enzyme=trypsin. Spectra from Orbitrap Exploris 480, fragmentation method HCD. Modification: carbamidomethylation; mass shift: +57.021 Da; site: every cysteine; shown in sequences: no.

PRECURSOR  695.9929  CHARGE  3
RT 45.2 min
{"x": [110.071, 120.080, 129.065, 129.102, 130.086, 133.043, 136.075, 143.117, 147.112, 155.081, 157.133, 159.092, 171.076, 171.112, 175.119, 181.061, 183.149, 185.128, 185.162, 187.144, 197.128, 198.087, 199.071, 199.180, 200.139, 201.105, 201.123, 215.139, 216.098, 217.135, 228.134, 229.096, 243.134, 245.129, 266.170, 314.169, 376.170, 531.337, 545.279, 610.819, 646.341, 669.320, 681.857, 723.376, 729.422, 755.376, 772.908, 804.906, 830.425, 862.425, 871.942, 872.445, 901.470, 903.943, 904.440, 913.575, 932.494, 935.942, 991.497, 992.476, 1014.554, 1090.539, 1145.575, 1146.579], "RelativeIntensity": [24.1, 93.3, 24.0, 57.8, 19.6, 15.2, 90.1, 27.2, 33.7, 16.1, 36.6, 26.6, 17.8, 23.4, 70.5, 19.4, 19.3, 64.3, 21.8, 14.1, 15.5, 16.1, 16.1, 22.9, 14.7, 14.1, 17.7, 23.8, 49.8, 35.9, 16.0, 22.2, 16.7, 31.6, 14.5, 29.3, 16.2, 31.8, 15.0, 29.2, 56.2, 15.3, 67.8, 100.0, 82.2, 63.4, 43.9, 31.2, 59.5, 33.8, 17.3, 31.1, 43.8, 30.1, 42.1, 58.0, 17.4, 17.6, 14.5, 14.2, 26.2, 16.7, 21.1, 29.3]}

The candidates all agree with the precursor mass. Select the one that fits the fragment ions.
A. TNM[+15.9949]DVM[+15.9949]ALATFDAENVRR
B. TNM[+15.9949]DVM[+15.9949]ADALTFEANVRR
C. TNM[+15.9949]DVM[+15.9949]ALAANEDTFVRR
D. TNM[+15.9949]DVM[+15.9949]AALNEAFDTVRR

Answer: D, TNM[+15.9949]DVM[+15.9949]AALNEAFDTVRR. Number of matched b and y ions: 8 for A, 8 for B, 8 for C and 11 for D.

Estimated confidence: secure
Ion assignments: y1 = 175.119, y4 = 531.337, y4(2+) = 266.170, y10(2+) = 610.819, y11(2+) = 646.341, y12(2+) = 681.857, y13(2+) = 755.376, y14(2+) = 804.906, y15(2+) = 862.425, y16(2+) = 935.942, b2 = 216.098, y9-NH3 = 1090.539, y9-H2O(2+) = 545.279, y13-CH4SO(2+) = 723.376, y14-CH4SO(2+) = 772.908, y15-CH4SO(2+) = 830.425, y16-CH4SO(2+) = 903.943, b2-H2O = 198.087, b2-NH3 = 199.071, immonium F = 120.080, y16-CH4SO(2+) iso1 = 904.440